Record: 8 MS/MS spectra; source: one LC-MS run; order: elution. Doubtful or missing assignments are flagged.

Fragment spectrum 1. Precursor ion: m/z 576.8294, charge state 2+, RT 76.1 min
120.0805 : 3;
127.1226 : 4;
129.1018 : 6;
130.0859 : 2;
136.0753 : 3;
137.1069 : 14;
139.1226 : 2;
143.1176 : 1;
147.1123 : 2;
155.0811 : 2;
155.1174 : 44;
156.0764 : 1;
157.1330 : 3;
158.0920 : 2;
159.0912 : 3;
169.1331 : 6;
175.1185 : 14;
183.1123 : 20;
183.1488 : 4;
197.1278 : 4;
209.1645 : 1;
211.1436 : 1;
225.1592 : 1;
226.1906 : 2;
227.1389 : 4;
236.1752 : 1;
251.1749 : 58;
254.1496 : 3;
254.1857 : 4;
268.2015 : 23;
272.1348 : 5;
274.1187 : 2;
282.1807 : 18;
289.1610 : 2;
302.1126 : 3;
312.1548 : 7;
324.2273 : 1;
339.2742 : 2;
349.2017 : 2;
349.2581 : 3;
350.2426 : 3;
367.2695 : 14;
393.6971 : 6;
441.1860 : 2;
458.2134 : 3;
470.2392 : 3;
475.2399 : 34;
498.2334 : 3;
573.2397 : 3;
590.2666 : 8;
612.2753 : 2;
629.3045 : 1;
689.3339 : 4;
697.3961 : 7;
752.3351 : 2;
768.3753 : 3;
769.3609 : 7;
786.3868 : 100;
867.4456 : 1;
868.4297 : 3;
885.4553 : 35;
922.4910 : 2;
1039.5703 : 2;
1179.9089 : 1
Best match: [+26.0157]-IKVPVDWNR - fairly high
Modifications: an acetaldehyde adduct on the N-terminus
Bond coverage: 7 of 8
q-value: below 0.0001
Order not shown by the fragments: I1-K2
Explained peaks:
y1+ 175.1185
y2+ 289.1610
y3+ 475.2399
y4+ 590.2666
y5+ 689.3339
y6+ 786.3868
y6++ 393.6971
y7+ 885.4553
b2+ 268.2015
b3+ 367.2695
y1-NH3+ 158.0920
y2-NH3+ 272.1348
y3-NH3+ 458.2134
y4-NH3+ 573.2397
y6-H2O+ 768.3753
y6-NH3+ 769.3609
y7-H2O+ 867.4456
y7-NH3+ 868.4297
b2-NH3+ 251.1749
b3-H2O+ 349.2581
b3-NH3+ 350.2426
a3+ 339.2742
int. VP-CO 169.1331
int. VP 197.1278
int. DW-CO 274.1187
int. DW 302.1126
int. PVD 312.1548
int. PVDW 498.2334
int. PVDWN 612.2753
immonium W 159.0912

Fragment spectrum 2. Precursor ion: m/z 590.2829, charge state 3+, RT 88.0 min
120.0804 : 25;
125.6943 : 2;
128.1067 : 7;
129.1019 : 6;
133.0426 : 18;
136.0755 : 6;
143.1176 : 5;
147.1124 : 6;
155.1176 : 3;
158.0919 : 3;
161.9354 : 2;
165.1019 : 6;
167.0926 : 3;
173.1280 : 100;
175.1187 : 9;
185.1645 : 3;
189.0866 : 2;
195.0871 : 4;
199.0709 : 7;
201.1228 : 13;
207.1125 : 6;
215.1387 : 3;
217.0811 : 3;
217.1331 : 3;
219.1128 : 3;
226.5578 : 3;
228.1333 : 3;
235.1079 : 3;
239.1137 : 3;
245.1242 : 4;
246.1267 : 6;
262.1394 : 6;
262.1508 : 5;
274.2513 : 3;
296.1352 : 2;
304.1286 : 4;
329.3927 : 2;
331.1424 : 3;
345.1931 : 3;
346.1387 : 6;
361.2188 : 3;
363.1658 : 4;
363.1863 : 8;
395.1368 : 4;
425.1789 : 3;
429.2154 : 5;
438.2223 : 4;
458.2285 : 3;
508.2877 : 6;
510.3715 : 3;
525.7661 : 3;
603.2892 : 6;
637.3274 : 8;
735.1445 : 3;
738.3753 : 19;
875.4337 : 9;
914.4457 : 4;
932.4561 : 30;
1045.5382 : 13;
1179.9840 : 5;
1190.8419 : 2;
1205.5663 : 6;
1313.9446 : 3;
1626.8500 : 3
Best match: SIESFC[+57.0215]LGHTEFVSR - high
Modifications: carbamidomethylation on C6
Bond coverage: 11 of 14
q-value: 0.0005
Order not shown by the fragments: S1-I2, E3-F5
Explained peaks:
y1+ 175.1187
y2+ 262.1508
y3+ 361.2188
y4+ 508.2877
y5+ 637.3274
y6+ 738.3753
y7+ 875.4337
y7++ 438.2223
y8+ 932.4561
y9+ 1045.5382
y10+ 1205.5663
y10++ 603.2892
b2+ 201.1228
y1-NH3+ 158.0919
y2-NH3+ 245.1242
y7-H2O++ 429.2154
y8-H2O+ 914.4457
a2+ 173.1280
int. GH-CO 167.0926
int. ES-CO 189.0866
int. GH 195.0871
int. ES-H2O 199.0709
int. SF-CO 207.1125
int. ES 217.0811
int. SF 235.1079
int. HT 239.1137
int. GHT 296.1352
int. C[+57.0215]LG 331.1424
int. SFC[+57.0215] 395.1368
int. GHTE 425.1789
immonium F 120.0804
immonium C(cam) 133.0426

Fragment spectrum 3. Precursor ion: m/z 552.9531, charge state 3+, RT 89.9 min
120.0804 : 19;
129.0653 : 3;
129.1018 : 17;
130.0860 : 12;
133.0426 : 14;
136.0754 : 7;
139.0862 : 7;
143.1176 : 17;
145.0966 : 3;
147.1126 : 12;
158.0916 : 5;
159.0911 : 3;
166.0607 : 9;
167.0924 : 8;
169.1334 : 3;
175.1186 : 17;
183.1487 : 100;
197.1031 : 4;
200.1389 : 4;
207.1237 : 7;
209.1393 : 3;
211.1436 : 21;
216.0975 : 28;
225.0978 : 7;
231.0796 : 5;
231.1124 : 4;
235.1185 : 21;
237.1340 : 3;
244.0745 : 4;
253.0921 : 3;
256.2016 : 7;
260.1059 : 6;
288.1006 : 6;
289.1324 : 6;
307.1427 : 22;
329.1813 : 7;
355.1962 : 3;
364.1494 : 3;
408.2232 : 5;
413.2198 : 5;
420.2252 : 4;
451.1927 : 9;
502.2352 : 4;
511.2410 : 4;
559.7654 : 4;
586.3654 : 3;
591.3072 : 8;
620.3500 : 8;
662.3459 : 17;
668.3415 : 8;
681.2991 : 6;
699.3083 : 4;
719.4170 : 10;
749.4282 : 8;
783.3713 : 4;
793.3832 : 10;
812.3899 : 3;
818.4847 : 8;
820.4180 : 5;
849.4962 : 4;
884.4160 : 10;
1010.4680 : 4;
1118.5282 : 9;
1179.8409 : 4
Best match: [+26.0157]-ALTNLPHTDFTLC[+57.0215]K - fairly high
Modifications: an acetaldehyde adduct on the N-terminus and carbamidomethylation on C13
Bond coverage: 9 of 13
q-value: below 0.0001
Order not shown by the fragments: A1-L2, T3-L5, F10-T11
Explained peaks:
y1+ 147.1126
y2+ 307.1427
y3+ 420.2252
y5+ 668.3415
y6+ 783.3713
y7+ 884.4160
y8++ 511.2410
y9+ 1118.5282
y9++ 559.7654
b2+ 211.1436
y1-H2O+ 129.1018
y1-NH3+ 130.0860
y2-H2O+ 289.1324
y8-H2O++ 502.2352
b4-H2O+ 408.2232
a2+ 183.1487
int. LTN 329.1813
int. TDF 364.1494
int. PHTD 451.1927
int. PHTDFT 699.3083
immonium F 120.0804
immonium C(cam) 133.0426

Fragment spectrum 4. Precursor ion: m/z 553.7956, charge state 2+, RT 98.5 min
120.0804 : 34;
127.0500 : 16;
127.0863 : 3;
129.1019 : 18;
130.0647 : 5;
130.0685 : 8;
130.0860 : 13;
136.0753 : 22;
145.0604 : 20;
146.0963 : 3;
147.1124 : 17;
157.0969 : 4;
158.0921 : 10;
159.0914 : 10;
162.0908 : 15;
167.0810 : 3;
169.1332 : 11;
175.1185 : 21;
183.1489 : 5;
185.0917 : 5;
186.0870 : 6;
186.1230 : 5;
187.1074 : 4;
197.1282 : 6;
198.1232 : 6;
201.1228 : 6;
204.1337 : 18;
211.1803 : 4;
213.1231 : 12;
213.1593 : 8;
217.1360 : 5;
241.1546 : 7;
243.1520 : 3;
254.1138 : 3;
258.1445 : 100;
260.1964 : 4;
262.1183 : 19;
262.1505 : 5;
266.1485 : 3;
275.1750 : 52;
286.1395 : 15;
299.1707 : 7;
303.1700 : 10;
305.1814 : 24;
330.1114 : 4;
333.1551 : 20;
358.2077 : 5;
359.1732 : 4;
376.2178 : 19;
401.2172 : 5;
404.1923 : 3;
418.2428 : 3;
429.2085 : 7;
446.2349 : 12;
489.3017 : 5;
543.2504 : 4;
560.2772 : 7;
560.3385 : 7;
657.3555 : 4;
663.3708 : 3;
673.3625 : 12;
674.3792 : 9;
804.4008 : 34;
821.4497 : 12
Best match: [+57.0215]-DLFNAIATGK - medium
Explained peaks:
y1+ 147.1124
y2+ 204.1337
y3+ 305.1814
y4+ 376.2178
y5+ 489.3017
y6+ 560.3385
y7+ 674.3792
y8+ 821.4497
b2+ 286.1395
y1-H2O+ 129.1019
y1-NH3+ 130.0860
y2-H2O+ 186.1230
y2-NH3+ 187.1074
y4-H2O+ 358.2077
y7-NH3+ 657.3555
a1+ 145.0604
a2+ 258.1445
int. NA-CO 158.0921
int. NA 186.0870
int. FN 262.1183
int. NAI 299.1707
int. FNA 333.1551
immonium F 120.0804

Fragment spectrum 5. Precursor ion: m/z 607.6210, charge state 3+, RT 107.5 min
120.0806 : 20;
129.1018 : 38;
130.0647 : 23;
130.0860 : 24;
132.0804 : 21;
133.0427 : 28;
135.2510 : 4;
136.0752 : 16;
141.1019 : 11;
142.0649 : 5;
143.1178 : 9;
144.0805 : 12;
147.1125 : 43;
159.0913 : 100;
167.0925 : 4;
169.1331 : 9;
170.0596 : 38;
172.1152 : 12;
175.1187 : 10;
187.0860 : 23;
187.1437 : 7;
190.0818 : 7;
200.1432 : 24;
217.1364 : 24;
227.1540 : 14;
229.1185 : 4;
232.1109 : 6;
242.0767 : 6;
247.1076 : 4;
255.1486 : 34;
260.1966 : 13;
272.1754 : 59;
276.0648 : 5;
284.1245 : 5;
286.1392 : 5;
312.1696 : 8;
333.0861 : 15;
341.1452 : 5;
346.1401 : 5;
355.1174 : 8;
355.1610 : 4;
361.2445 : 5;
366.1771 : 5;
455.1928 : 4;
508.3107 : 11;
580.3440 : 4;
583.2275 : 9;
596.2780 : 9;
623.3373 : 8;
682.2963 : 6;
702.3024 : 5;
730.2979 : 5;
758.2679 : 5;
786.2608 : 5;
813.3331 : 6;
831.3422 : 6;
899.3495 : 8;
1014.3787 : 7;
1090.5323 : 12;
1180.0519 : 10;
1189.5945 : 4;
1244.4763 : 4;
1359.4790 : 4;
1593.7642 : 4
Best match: WIGDC[+57.0215]VGC[+57.0215]HLDFTLK - high
Modifications: carbamidomethylation on C5 and carbamidomethylation on C8
Bond coverage: 7 of 14
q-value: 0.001
Order not shown by the fragments: W1-C5, G7-L10
Explained peaks:
y1+ 147.1125
y2+ 260.1966
y3+ 361.2445
y4+ 508.3107
y5+ 623.3373
y5++ 312.1696
y9+ 1090.5323
y10+ 1189.5945
y1-H2O+ 129.1018
y1-NH3+ 130.0860
a2+ 272.1754
int. IGD 286.1392
int. GDC[+57.0215] 333.0861
int. GC[+57.0215]H 355.1174
int. HLD 366.1771
immonium F 120.0806
immonium C(cam) 133.0427
immonium W 159.0913

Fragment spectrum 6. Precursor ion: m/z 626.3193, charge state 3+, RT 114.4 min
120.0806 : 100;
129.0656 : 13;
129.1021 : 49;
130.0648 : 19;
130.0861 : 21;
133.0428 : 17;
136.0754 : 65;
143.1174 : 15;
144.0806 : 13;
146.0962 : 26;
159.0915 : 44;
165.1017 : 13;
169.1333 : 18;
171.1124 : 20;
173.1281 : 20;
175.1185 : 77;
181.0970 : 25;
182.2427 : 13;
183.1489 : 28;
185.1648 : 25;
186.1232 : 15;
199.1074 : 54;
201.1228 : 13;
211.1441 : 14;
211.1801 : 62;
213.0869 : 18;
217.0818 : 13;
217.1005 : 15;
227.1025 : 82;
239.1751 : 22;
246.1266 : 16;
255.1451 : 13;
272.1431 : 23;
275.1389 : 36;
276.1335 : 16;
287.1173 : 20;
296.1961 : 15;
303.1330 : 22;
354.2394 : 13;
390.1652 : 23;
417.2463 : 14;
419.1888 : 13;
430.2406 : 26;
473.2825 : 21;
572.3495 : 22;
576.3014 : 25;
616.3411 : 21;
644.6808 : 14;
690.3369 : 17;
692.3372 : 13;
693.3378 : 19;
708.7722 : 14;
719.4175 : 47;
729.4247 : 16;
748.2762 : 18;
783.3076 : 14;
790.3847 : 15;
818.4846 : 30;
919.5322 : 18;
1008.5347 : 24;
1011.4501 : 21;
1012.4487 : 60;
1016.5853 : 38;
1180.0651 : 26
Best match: [+26.0157]-AEYEGDGIPTVFVAVAGR - fairly high
Modifications: an acetaldehyde adduct on the N-terminus
Bond coverage: 10 of 17
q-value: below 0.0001
Order not shown by the fragments: A1-E2, E4-G7, A14-G17
Explained peaks:
y1+ 175.1185
y5+ 473.2825
y6+ 572.3495
y7+ 719.4175
y8+ 818.4846
y9+ 919.5322
y10+ 1016.5853
b2+ 227.1025
b3+ 390.1652
b7+ 748.2762
a2+ 199.1074
int. VFVA 417.2463
immonium F 120.0806
immonium Y 136.0754

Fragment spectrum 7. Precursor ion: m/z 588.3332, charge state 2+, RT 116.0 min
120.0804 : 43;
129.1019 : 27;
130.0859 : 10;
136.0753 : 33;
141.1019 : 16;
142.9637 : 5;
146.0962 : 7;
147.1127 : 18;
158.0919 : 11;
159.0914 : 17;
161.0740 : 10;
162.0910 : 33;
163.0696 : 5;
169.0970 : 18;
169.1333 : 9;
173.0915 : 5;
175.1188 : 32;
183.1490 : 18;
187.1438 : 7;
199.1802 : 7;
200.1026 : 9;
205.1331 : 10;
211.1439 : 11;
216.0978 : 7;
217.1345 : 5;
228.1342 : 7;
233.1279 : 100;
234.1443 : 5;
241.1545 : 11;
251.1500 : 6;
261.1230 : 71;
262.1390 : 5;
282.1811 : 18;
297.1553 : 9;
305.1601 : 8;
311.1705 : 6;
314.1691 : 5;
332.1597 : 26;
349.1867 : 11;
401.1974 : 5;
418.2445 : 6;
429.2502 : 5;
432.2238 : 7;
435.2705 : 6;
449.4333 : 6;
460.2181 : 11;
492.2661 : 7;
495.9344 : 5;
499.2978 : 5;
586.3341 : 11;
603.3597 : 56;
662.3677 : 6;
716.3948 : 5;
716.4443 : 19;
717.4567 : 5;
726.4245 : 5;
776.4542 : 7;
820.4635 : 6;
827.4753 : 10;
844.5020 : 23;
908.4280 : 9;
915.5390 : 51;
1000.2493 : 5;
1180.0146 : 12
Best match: [+26.0157]-YAAQLPALFR - fairly high
Modifications: an acetaldehyde adduct on the N-terminus
Bond coverage: 6 of 9
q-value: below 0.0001
Order not shown by the fragments: Y1-A2, P6-A7, L8-F9
Explained peaks:
y1+ 175.1188
y3+ 435.2705
y5+ 603.3597
y6+ 716.4443
y7+ 844.5020
y8+ 915.5390
b2+ 261.1230
b3+ 332.1597
b4+ 460.2181
y1-NH3+ 158.0919
y2-NH3+ 305.1601
y3-NH3+ 418.2445
y5-NH3+ 586.3341
y7-NH3+ 827.4753
a1+ 162.0910
a2+ 233.1279
a4+ 432.2238
int. PA-CO 141.1019
int. PA 169.0970
int. LP-CO 183.1490
int. AQ 200.1026
int. LP 211.1439
int. LPA 282.1811
int. PALF 429.2502
immonium F 120.0804
immonium Y 136.0753

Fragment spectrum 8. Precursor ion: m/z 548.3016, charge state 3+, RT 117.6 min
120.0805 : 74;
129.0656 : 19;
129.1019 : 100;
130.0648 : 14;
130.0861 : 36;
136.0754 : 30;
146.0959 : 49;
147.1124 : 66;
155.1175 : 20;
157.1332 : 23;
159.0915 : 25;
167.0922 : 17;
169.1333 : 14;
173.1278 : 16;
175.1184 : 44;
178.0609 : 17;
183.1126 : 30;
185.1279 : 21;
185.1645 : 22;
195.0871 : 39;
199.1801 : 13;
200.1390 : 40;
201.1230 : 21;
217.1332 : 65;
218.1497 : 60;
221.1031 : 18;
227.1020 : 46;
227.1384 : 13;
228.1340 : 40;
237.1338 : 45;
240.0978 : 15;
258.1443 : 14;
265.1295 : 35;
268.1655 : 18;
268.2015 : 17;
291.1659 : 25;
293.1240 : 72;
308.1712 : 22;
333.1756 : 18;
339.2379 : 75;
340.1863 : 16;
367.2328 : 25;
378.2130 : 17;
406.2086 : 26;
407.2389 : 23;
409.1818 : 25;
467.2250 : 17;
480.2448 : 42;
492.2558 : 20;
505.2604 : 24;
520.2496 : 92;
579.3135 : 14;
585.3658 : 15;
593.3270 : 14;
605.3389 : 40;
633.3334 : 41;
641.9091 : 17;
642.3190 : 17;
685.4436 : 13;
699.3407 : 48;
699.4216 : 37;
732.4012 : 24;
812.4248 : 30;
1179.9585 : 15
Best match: none found

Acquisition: The sample derives from Homo sapiens. OCI-AML5 cells treated with DMSO or 8 µM S656 for 5 h, lysed in Triton X-100 buffer, trypsin digested; Q Exactive HF with FAIMS stepping six compensation voltages, m/z 540-661 window; PEAKS X Pro and DEP analysis. Conditions of this sample: strain: OCI-AML5; material: cells. The protein sample was treated with trypsin for digestion. MS2 spectra: HCD, acquired on Q Exactive HF.